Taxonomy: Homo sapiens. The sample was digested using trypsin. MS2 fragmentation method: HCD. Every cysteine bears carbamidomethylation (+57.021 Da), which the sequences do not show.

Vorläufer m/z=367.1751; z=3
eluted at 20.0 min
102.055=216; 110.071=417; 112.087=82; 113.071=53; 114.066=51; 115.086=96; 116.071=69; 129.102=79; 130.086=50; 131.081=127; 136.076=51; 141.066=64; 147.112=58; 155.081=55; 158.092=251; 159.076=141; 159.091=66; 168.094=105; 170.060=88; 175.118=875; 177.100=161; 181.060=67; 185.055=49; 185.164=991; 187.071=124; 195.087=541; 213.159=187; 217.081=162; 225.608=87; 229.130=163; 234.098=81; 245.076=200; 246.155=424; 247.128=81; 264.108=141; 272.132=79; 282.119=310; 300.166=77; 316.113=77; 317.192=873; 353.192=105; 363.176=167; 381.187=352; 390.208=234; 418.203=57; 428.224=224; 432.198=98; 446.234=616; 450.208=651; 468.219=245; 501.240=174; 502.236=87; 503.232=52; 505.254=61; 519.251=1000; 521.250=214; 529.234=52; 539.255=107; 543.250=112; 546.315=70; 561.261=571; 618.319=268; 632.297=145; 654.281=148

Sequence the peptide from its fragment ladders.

The neutral mass calculated from the precursor m/z 367.1751 and charge 3+ is 1098.503 Da.

From the C-terminus, the y series, with water plus one proton (19.018) as its origin:
y1 175.118: +156.100 = R
y2 246.155: +71.037 = A
y3 317.192: +71.037 = A
y4 446.234: +129.042 = E
y5 561.261: +115.027 = D
y6 632.297: +71.036 = A
Difference between MH+ and the last y ion: 467.21 = a stretch of undetermined residues

b ions read from the N-terminal end; the starting point is a proton (1.007):
b2 195.087: +194.080 = tentatively G + H, order unknown
b3 282.119: +87.032 = S
b4 381.187: +99.068 = V
b5 468.219: +87.032 = S
b6 539.255: +71.036 = A
b7 654.281: +115.026 = D

Partial sequence: [gap 194.080]SVSADEAAR.

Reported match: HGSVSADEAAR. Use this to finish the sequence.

194.080: HG, 194.080 by calculation
The peptide's calculated mass is 1098.505 Da.

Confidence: 0.99
Ions assigned: y1 at 175.118; y2 at 246.155; y3 at 317.192; y4 at 446.234; y5 at 561.261; y6 at 632.297; b2 at 195.087; b3 at 282.119; b4 at 381.187; b5 at 468.219; b6 at 539.255; b7 at 654.281; y1-NH3 at 158.092; y2-NH3 at 229.130; y3-NH3 at 300.166; y4-H2O at 428.224; y5-H2O at 543.250; y5-H2O 2+ at 272.132; b3-H2O at 264.108; b4-H2O at 363.176; b5-H2O at 450.208; b5-H2O 2+ at 225.608; b6-H2O at 521.250; a4 at 353.192; internal SA-CO at 131.081; internal SA-H2O at 141.066; internal SA at 159.076; internal AD at 187.071; internal DE-CO at 217.081; internal DE at 245.076; internal ADE at 316.113; Imm-E at 102.055; Imm-H at 110.071; Imm-R-NH3 at 112.087